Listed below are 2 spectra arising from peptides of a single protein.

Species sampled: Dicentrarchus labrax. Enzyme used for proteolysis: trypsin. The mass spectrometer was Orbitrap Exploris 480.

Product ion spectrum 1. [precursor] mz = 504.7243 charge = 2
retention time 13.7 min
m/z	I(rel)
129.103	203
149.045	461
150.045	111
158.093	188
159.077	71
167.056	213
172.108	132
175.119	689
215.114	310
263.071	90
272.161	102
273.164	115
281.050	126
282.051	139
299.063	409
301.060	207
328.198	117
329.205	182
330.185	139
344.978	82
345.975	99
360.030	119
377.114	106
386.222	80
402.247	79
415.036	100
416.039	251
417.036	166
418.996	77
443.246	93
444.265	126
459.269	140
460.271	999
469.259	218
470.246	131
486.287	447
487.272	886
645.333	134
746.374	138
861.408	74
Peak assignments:
y1+ +R 175.119
y3+ +VQ 402.247
y5+ +NE 645.333
y6+ +T 746.374
y7+ +D 861.408
b2+ +M(+15.99)D 263.071
y1-NH3+ 158.093
Possible identities:
#1 M(+15.99)DTNEVQR - 0.99

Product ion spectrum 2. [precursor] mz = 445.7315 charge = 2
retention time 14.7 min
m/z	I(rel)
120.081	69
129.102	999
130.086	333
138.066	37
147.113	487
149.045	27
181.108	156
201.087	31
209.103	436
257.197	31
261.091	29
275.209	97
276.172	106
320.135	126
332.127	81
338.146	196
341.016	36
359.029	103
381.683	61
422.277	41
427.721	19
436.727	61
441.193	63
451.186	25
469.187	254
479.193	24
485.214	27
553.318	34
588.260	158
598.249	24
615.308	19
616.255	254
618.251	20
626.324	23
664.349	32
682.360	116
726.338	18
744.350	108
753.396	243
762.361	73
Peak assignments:
y1+ +K 147.113
y2+ +K 275.209
y3+ +F 422.277
y4+ +M 553.318
y5+ +E 682.360
y6+ +A 753.396
b2+ +HA 209.103
b3+ +E 338.146
b4+ +M 469.187
b5+ +F 616.255
b6+ +K 744.350
y1-H2O+ 129.102
y1-NH3+ 130.086
y2-H2O+ 257.197
y5-H2O+ 664.349
b3-H2O+ 320.135
b5-H2O+ 598.249
b6-H2O+ 726.338
a2+ 181.108
a4+ 441.193
a5+ 588.260
precursor-H2O++ 436.727
internal AE 201.087
internal EM 261.091
internal FK 276.172
internal AEM 332.127
internal AEMF 479.193
immonium F 120.081
Possible identities:
#1 HAEMFKK - 0.99

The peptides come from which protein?
EGF-like domain-containing protein (LOC127374539, A0A8C4H5Z3).

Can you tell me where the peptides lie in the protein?
HAEMFKK (267-273), MDTNEVQR (497-504).

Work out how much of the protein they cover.
A total of 15 of 540 residues (3%).